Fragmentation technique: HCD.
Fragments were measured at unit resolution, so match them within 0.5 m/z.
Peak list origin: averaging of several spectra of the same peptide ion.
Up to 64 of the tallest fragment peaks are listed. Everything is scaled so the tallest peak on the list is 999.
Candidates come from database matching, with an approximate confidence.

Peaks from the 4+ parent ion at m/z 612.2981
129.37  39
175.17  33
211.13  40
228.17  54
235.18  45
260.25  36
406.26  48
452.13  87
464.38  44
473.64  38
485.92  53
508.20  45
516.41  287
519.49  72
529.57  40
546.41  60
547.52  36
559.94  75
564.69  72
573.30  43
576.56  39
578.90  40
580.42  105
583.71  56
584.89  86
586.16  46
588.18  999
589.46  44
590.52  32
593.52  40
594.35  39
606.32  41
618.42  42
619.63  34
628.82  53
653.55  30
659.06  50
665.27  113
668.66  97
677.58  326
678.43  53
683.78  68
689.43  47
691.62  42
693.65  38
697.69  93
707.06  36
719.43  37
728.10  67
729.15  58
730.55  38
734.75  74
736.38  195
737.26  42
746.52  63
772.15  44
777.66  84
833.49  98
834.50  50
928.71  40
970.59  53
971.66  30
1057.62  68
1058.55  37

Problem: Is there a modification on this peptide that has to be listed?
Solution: No modification to report.

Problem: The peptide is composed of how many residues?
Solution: A total of 23 residues.

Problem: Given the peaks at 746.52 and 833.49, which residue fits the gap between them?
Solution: Spacing 86.97 -> serine (S), residue mass 87.03.

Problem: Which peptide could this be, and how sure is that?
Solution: VQEPHNDTATPAQSHSQVLSSGR, 99%

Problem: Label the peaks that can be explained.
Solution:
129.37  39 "n/a"
175.17  33 "y1"
211.13  40 "b2-NH3"
228.17  54 "b2"
235.18  45 "n/a"
260.25  36 "y5++"
406.26  48 "y4"
452.13  87 "y13+++"
464.38  44 "n/a"
473.64  38 "n/a"
485.92  53 "n/a"
508.20  45 "n/a"
516.41  287 "n/a"
519.49  72 "y5"
529.57  40 "n/a"
546.41  60 "n/a"
547.52  36 "n/a"
559.94  75 "n/a"
564.69  72 "n/a"
573.30  43 "b5-H2O"
576.56  39 "n/a"
578.90  40 "n/a"
580.42  105 "n/a"
583.71  56 "n/a"
584.89  86 "n/a"
586.16  46 "n/a"
588.18  999 "n/a"
589.46  44 "n/a"
590.52  32 "n/a"
593.52  40 "y11++"
594.35  39 "n/a"
606.32  41 "n/a"
618.42  42 "y6"
619.63  34 "n/a"
628.82  53 "n/a"
653.55  30 "n/a"
659.06  50 "n/a"
665.27  113 "y19+++"
668.66  97 "y13-H2O++"
677.58  326 "y13++"
678.43  53 "n/a"
683.78  68 "n/a"
689.43  47 "n/a"
691.62  42 "n/a"
693.65  38 "n/a"
697.69  93 "y20+++"
707.06  36 "n/a"
719.43  37 "n/a"
728.10  67 "y14++"
729.15  58 "n/a"
730.55  38 "n/a"
734.75  74 "n/a"
736.38  195 "n/a"
737.26  42 "n/a"
746.52  63 "y7"
772.15  44 "n/a"
777.66  84 "n/a"
833.49  98 "y8"
834.50  50 "y8 M+1"
928.71  40 "y18++"
970.59  53 "y9"
971.66  30 "y9 M+1"
1057.62  68 "y10"
1058.55  37 "y10 M+1"

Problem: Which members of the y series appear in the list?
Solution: y1, y4, y5, y6, y7, y8, y9, y10, y11, y13, y14, y18, y19 and y20.

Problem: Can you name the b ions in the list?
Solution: b2.

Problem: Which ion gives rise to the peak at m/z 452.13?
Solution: m/z 452.13 represents y13+++, namely the last 13 residues (PAQSHSQVLSSGR), charge 3+.